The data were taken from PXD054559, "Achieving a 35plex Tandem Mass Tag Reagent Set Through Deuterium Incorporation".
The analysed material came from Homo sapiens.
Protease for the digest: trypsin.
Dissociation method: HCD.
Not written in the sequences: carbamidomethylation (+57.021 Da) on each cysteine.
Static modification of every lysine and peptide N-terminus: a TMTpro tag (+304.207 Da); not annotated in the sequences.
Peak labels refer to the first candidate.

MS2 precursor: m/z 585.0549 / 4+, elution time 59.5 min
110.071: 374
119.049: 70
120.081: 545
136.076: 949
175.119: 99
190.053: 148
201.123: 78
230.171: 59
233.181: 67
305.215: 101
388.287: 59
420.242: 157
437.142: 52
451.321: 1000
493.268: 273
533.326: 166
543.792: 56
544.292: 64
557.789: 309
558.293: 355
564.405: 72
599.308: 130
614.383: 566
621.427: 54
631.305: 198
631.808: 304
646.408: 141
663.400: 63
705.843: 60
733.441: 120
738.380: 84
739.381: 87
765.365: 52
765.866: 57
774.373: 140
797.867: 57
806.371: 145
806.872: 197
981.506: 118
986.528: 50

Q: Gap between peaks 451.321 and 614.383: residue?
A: The distance between the peaks is 163.062, which fits the residue mass of tyrosine (Y), 163.063.

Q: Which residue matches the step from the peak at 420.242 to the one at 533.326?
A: That is a gap of 113.084, so it matches leucine or isoleucine (L/I) (residue mass 113.084).

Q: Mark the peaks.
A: 451.32 -> y1 +K, 614.38 -> y2 +Y, 420.24 -> b1 +D, 533.33 -> b2 +L, 646.41 -> b3 +I, 733.44 -> b4 +S, 493.27 -> b6++ +HD, 557.79 -> b7++ +E, 631.31 -> b8++ +M[+15.9949], 201.12 -> internal IS, 110.07 -> immonium H, 120.08 -> immonium F, 136.08 -> immonium Y, 305.22 -> cleaved tag, 558.29 -> b7++ 13C, 631.81 -> b8++ 13C

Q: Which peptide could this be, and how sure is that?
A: DLISHDEM[+15.9949]FSDIYK
ID confidence: 99%
Other candidates: nothing close

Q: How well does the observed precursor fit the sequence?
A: Taking 585.0537 as the calculated m/z, the error equals +2.1 ppm.

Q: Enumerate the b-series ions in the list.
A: b1, b2, b3, b4, b6, b7 and b8.

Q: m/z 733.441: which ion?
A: m/z 733.441: b4, the first 4 residues (DLIS), charge 1+.